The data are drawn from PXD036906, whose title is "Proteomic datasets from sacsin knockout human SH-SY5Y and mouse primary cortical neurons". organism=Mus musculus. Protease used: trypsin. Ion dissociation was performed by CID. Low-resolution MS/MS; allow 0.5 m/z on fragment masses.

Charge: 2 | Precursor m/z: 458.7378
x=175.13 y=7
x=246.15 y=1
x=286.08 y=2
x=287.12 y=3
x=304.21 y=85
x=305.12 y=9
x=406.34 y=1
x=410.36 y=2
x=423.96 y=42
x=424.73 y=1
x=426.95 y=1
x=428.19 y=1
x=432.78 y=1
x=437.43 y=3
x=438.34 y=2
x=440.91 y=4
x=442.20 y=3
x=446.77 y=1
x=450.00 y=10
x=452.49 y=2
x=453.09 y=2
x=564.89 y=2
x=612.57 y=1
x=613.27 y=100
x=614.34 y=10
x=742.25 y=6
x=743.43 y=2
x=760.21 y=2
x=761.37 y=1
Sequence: [TMT6plex]-GPGDGER (confidence 55%); alternatively [TMT6plex]-GPGGDER (confidence 20%); alternatively anything else (confidence 25%)
Two adjacent residues could be the other way round.
Explained peaks (top candidate): 613.27 -> b5 | 304.21 -> y2 | 614.34 -> b5 isotope | 450.00 -> parent-H2O(2+) | 175.13 -> y1 | 742.25 -> b6 | 286.08 -> y2-H2O | 743.43 -> b6 isotope